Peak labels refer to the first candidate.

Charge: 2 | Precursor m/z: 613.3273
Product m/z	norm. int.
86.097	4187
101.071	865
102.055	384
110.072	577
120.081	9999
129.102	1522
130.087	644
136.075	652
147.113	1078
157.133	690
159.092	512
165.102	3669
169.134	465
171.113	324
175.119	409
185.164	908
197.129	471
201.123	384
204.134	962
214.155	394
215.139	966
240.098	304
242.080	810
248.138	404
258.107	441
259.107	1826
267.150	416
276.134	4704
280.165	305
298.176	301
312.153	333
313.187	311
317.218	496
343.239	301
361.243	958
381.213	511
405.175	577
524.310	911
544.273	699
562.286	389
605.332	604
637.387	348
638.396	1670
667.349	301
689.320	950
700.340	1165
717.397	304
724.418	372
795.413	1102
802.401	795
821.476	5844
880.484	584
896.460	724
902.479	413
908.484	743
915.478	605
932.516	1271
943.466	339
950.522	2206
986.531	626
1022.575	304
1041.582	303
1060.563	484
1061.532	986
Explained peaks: 86.097 -> immonium L/I | 101.071 -> immonium Q | 102.055 -> immonium E | 120.081 -> immonium F | 129.102 -> y1-H2O | 130.087 -> y1-NH3 | 136.075 -> immonium Y | 147.113 -> y1 | 197.129 -> int(TI-H2O) | 201.123 -> int(SL) | 215.139 -> int(TI) | 240.098 -> int(QE-H2O) | 248.138 -> a2 | 258.107 -> int(QE) | 259.107 -> b2-NH3 | 276.134 -> b2 | 280.165 -> int(PSL-H2O) | 298.176 -> int(PSL) | 343.239 -> y3-H2O | 361.243 -> y3 | 405.175 -> b3 | 524.310 -> y4 | 562.286 -> int(PSLYT) | 637.387 -> y5 | 724.418 -> y6 | 821.476 -> y7 | 932.516 -> y8-H2O | 950.522 -> y8 | 1060.563 -> y9-H2O | 1061.532 -> b9-H2O
Putative peptide: FQEPSLYTIK
Confidence: 0.99
Theoretical neutral mass: 1224.6390 Da | Backbone bonds with an ion: 7 of 9 | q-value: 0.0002 | Organism: Rattus norvegicus | Neutral mass: 1224.640 Da

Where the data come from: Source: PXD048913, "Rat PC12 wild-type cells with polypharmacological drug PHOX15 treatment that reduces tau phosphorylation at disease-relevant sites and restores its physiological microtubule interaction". Organism of origin: Rattus norvegicus. Proteins were subjected to digestion with trypsin. The data come from Q Exactive.